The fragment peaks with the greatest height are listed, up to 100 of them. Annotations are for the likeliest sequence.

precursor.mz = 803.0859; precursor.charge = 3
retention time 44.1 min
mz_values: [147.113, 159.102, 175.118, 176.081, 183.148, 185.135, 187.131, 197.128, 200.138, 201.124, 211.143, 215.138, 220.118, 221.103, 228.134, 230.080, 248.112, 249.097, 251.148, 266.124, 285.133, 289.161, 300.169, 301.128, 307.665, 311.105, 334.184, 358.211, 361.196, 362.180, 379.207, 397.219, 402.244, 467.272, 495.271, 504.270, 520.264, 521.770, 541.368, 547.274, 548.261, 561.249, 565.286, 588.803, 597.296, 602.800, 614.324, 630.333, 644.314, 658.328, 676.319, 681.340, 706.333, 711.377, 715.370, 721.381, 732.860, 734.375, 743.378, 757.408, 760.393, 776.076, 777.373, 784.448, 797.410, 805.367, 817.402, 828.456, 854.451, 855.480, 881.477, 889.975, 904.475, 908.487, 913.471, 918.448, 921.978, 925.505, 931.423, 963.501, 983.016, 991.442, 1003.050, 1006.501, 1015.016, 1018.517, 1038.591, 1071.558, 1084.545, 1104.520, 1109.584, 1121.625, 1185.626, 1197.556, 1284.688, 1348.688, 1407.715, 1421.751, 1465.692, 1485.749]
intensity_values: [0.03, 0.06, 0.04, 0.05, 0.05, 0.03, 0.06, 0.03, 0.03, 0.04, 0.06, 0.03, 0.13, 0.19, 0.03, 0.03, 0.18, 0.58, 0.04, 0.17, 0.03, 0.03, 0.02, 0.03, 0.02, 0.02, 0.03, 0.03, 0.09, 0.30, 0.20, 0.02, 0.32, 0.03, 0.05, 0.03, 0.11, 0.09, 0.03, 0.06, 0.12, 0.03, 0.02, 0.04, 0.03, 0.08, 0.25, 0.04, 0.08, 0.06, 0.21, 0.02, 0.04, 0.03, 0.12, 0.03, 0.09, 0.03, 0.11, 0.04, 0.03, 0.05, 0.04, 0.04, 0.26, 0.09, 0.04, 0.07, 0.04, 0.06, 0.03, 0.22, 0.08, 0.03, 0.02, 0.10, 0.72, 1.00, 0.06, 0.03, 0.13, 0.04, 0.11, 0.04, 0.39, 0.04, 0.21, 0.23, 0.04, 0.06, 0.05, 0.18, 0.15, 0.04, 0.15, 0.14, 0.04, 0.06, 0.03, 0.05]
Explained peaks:
m/z 175.118: y1
m/z 183.148: internal-PL-CO
m/z 197.128: internal-LT-H2O
m/z 211.143: internal-PL
m/z 215.138: internal-LT
m/z 228.134: internal-LGG
m/z 248.112: b2-H2O
m/z 249.097: b2-NH3
m/z 251.148: internal-HL
m/z 266.124: b2
m/z 285.133: internal-FH
m/z 289.161: y3
m/z 300.169: internal-LW
m/z 301.128: internal-HY
m/z 307.665: y6²⁺
m/z 311.105: internal-YM[+15.9949]
m/z 358.211: internal-PLF
m/z 361.196: b3-H2O
m/z 362.180: b3-NH3
m/z 379.207: b3
m/z 397.219: internal-LWP
m/z 402.244: y4
m/z 495.271: internal-PLFH
m/z 547.274: b4-H2O
m/z 548.261: b4-NH3
m/z 561.249: internal-HYM[+15.9949]L
m/z 565.286: b4
m/z 597.296: y6-NH3
m/z 602.800: b9-H2O²⁺
m/z 614.324: y6
m/z 658.328: internal-PLFHY
m/z 676.319: b10-H2O²⁺
m/z 711.377: y13-CH4SO²⁺
m/z 715.370: y7
m/z 732.860: b11-H2O²⁺
m/z 734.375: y13-H2O²⁺
m/z 743.378: y13²⁺
m/z 757.408: b6-H2O
m/z 760.393: y19³⁺
m/z 797.410: precursor-NH3³⁺
m/z 805.367: internal-PLFHYM[+15.9949]
m/z 828.456: y8
m/z 889.975: y16-CH4SO²⁺
m/z 904.475: b7-H2O
m/z 908.487: y9-NH3
m/z 913.471: y16-NH3²⁺
m/z 921.978: y16²⁺
m/z 925.505: y9
m/z 983.016: y17-CH4SO²⁺
m/z 1006.501: y17-NH3²⁺
m/z 1015.016: y17²⁺
m/z 1038.591: y10
m/z 1071.558: y18²⁺
m/z 1121.625: y11-CH4SO
m/z 1185.626: y11
m/z 1284.688: y12-CH4SO
m/z 1348.688: y12
m/z 1421.751: y13-CH4SO
m/z 1465.692: b11-NH3
m/z 1485.749: y13
Candidates, best first:
1. QHLWPLFHYM[+15.9949]LPLTPDLGGR	99%
Modified residues: oxidation on M10; Chemical formula: C114H167N29O27S; Calculated monoisotopic mass: 2406.2307 Da; Explained intensity: 79%; Bonds covered: 15 of 19; Source protein: Alpha,alpha-trehalose-phosphate synthase [UDP-forming] 5 (TPS5, O23617); Residues: 152-171; Observed mass: 2406.236 Da

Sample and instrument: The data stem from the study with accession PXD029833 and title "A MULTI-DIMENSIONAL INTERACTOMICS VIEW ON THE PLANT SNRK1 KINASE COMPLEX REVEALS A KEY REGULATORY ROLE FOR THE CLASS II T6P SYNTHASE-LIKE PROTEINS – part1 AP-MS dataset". Material from Arabidopsis thaliana was analysed. Digestion of the proteins employed trypsin.